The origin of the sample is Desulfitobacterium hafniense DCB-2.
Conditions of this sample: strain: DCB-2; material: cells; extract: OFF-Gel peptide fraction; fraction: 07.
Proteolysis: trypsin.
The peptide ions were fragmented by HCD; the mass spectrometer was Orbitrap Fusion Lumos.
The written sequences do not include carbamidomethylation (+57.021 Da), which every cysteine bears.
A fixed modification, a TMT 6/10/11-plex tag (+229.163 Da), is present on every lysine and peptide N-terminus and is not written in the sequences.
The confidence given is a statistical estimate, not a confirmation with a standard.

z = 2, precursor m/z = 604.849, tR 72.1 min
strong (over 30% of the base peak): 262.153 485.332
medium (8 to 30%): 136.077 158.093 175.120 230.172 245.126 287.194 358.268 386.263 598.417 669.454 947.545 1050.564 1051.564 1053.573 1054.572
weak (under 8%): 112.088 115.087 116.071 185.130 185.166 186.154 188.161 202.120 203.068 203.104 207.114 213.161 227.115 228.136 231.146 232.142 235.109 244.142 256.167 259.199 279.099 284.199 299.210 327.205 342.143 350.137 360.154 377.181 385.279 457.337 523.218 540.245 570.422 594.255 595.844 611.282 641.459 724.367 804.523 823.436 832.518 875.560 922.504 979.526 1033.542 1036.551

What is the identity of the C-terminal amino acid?
R = arginine.

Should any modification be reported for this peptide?
No.

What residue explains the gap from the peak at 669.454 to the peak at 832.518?
The gap is 163.064, which matches tyrosine (Y), residue mass 163.063.

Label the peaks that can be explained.
ion	m/z
y1 +R	175.120
y2 +S	262.153
y3 +D	377.181
y4 +Y	540.245
y5 +A	611.282
y6 +I	724.367
y7 +V	823.436
y8 +V	922.504
b1 +G	287.194
b2 +V	386.263
b3 +V	485.332
b4 +I	598.417
b5 +A	669.454
b6 +Y	832.518
b7 +D	947.545
y1-NH3	158.093
y2-H2O	244.142
y2-NH3	245.126
y3-NH3	360.154
y4-NH3	523.218
y5-NH3	594.255
a1	259.199
a2	358.268
a3	457.337
a4	570.422
a5	641.459
a6	804.523
prec-H2O²⁺	595.844
int. IA	185.130
int. VI-CO	185.166
int. DS	203.068
int. AY-CO	207.114
int. VI	213.161
int. AY	235.109
int. YD	279.099
int. VIA	284.199
int. AYD	350.137
imm(R-NH3)	112.088
imm(Y)	136.077
cleaved tag	230.172

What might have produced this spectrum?
* GVVIAYDSR: near certain

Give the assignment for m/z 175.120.
Ion y1 is the peak at m/z 175.120: the last residue (R), charge 1+.